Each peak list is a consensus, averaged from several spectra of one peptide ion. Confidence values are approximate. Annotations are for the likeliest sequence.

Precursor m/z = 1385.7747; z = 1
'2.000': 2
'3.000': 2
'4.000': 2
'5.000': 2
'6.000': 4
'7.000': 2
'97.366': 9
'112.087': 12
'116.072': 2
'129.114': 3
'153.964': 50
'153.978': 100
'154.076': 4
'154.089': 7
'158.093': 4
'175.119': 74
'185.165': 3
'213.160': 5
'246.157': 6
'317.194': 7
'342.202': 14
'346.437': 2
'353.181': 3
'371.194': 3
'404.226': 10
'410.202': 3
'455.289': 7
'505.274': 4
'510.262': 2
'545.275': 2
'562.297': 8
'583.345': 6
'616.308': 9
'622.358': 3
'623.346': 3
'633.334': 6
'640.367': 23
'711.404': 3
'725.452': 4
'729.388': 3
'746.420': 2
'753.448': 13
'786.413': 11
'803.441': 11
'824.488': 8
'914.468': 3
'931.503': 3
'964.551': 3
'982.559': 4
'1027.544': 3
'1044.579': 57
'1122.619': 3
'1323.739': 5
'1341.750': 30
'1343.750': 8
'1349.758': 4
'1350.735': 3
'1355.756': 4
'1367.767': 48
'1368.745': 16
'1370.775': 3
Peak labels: 112.087 [Imm-R-NH3] | 129.114 [Imm-R] | 175.119 [y1] | 185.165 [a2] | 213.160 [b2] | 246.157 [y2] | 317.194 [y3] | 342.202 [b3] | 353.181 [int. ELQ-H2O] | 371.194 [int. ELQ] | 404.226 [y4] | 455.289 [b4] | 505.274 [y5] | 562.297 [y6] | 583.345 [b5] | 616.308 [y7-NH3] | 633.334 [y7] | 640.367 [b6] | 725.452 [a7] | 729.388 [y8-NH3] | 746.420 [y8] | 753.448 [b7] | 786.413 [y9-NH3] | 803.441 [y9] | 824.488 [b8] | 914.468 [y10-NH3] | 931.503 [y10] | 964.551 [b10-H2O] | 982.559 [b10] | 1027.544 [y11-NH3] | 1044.579 [y11] | 1122.619 [b12-H2O] | 1367.767 [precursor-H2O] | 1368.745 [precursor-NH3]
Proposed peptide: VIELQGIAGTSAAR 99%
PTMs: none
Calculated mass: 1384.7674 Da
Bond coverage: 12 of 13

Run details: The specimen is from Escherichia coli. Spectra were acquired by HCD fragmentation.